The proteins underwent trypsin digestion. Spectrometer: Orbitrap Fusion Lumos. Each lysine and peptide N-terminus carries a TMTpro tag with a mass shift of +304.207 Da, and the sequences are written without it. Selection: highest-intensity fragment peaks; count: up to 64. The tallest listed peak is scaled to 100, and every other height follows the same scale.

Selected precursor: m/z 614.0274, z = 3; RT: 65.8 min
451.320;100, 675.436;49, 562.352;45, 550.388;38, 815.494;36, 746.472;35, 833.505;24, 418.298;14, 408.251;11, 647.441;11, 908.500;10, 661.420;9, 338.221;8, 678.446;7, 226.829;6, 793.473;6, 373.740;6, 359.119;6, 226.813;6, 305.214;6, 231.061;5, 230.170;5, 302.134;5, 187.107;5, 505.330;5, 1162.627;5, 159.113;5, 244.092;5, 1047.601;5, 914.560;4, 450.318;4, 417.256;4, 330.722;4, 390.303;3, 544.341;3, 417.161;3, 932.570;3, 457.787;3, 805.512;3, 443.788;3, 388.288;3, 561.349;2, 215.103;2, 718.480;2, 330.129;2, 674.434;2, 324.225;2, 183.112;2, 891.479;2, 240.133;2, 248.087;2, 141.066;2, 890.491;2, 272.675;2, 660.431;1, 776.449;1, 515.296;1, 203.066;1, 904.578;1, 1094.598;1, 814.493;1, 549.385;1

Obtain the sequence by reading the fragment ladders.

The 3+ precursor ion, m/z 614.0274, has neutral mass 1839.060 Da.

With water plus a proton (19.018) as the starting point, the y ladder from the C-terminus reads:
y1 451.320: +432.302 = K(+304.21)
y2 550.388: +99.068 = V
y3 678.446: +128.058 = Q
y4 793.473: +115.027 = D
y5 908.500: +115.027 = D
y? 1094.598: +186.098 = a gap, perhaps W, or S + V
Step from the final y ion to the whole peptide (MH+): 745.47 = residues not identified by this step

b series read N-terminus first; origin at a proton (1.007):
b1 418.298: +417.291 = L/I with the terminal +304.21
b2 505.330: +87.032 = S
b3 562.352: +57.022 = G
b4 675.436: +113.084 = L/I
b5 746.472: +71.036 = A
b6 833.505: +87.033 = S
b7 932.570: +99.065 = V
b8 1047.601: +115.031 = D
b9 1162.627: +115.026 = D
Step from the last b ion to MH+ less water: 659.43 = residues not identified by this step

Sequence matched: ISGIASVDDQVK (theoretical mass 1839.060 Da). The masses do not tell L from I, so that choice is not read from the ladders.

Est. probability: 0.99
Peak labels:
  451.320 y1
  550.388 y2
  678.446 y3
  793.473 y4
  908.500 y5
  1094.598 y7
  418.298 b1
  505.330 b2
  562.352 b3
  675.436 b4
  746.472 b5
  833.505 b6
  932.570 b7
  1047.601 b8
  1162.627 b9
  661.420 y3-NH3
  776.449 y4-NH3
  890.491 y5-H2O
  891.479 y5-NH3
  544.341 b3-H2O
  815.494 b6-H2O
  914.560 b7-H2O
  390.303 a1
  647.441 a4
  718.480 a5
  805.512 a6
  904.578 a7
  159.113 internal-SV-CO
  187.107 internal-SV
  203.066 internal-DD-CO
  215.103 internal-VD
  231.061 internal-DD
  244.092 internal-DQ
  302.134 internal-SVD
  330.129 internal-VDD
  359.119 internal-DDQ
  417.161 internal-SVDD
  305.214 whole tag